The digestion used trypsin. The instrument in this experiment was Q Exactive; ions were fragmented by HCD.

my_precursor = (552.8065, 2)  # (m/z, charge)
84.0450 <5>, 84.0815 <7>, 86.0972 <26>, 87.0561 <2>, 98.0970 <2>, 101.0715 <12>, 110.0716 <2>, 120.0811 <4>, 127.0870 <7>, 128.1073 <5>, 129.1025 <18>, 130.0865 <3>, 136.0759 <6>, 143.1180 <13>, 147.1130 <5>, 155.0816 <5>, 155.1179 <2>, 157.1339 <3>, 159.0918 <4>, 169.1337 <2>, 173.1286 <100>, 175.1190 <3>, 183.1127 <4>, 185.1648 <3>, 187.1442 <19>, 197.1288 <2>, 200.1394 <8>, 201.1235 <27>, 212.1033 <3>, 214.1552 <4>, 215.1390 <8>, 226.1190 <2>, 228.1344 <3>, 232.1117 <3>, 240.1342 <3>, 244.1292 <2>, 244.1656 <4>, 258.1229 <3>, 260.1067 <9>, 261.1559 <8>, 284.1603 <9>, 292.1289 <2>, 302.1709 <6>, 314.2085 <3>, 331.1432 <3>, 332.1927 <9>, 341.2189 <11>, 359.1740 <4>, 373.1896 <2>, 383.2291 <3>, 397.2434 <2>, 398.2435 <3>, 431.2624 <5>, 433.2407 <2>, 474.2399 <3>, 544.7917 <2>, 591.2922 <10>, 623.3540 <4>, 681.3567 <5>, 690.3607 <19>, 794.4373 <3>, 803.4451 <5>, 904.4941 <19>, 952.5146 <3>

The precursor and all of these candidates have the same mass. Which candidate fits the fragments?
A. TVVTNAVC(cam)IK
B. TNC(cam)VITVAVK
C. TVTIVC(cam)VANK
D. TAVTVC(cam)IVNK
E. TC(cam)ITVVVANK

Option C.

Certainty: 0.99
What each peak is:
a2+ 173.1286
b2+ 201.1235
imm. L/I 86.0972
y6+ 690.3607
internal TI-CO 187.1442
y8+ 904.4941
y1-H2O+ 129.1025
y5+ 591.2922
internal VC(cam) 260.1067
b3-H2O+ 284.1603
y3+ 332.1927
internal TI 215.1390
y2+ 261.1559
imm. K-NH3 84.0815
b3+ 302.1709
y4+ 431.2624
y7+ 803.4451
y1+ 147.1130
internal VC(cam)V 359.1740
b2-H2O+ 183.1127
internal VTI 314.2085
y1-NH3+ 130.0865
internal VC(cam)-CO 232.1117
internal TIVC(cam) 474.2399
internal C(cam)VA 331.1432
internal IVC(cam) 373.1896
b4-H2O+ 397.2434
internal TI-H2O 197.1288
imm. N 87.0561
y2-NH3+ 244.1292